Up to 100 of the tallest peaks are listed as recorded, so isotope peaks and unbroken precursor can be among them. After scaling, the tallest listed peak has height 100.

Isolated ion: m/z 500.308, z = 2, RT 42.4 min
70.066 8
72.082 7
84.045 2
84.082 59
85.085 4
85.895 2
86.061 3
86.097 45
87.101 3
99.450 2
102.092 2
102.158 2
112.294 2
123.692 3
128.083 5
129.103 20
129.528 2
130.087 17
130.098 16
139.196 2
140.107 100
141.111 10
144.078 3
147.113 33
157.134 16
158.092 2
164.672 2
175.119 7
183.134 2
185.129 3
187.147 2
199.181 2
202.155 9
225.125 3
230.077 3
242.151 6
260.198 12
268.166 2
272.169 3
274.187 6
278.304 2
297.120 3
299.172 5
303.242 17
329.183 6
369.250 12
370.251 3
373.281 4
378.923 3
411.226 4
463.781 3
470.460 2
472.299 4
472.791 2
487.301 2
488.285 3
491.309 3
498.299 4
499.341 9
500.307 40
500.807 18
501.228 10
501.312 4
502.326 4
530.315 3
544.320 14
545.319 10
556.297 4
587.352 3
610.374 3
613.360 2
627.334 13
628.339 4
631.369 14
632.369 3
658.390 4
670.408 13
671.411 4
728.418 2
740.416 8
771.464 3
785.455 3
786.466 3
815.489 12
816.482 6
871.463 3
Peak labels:
147.113 → y1+
260.198 → y2+
373.281 → y3+
502.326 → y4+
631.369 → y5+
815.489 → y7+
369.250 → b3+
498.299 → b4+
627.334 → b5+
740.416 → b6+
129.103 → y1-H2O+
130.087 → y1-NH3+
613.360 → y5-H2O+
157.134 → a1+
491.309 → prec-H2O++
500.307 → prec++
84.045 → imm E-H2O
84.082 → imm K-NH3
86.097 → imm L/I
85.085 → imm K-NH3 13C
87.101 → imm L/I 13C
370.251 → b3+ 13C
500.807 → prec++ 13C
501.312 → prec++ 13C2
628.339 → b5+ 13C
632.369 → y5+ 13C
Candidates, best first:
  K(prop)AIEELLK (confidence 65%)
  (prop)-KAIEELLK (confidence 25%)
The peaks do not settle the modification site.
From protein: Protein POLR1D, isoform 2 (POLR1D, P0DPB5)
Species: Homo sapiens
Precursor neutral mass: 998.601 Da

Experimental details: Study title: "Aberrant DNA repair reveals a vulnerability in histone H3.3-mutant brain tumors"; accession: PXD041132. The sample under study is from Homo sapiens. Conditions of this sample: run type: blank. Digestion protease: trypsin. Instrument used: Q Exactive HF. Fragmentation used: HCD.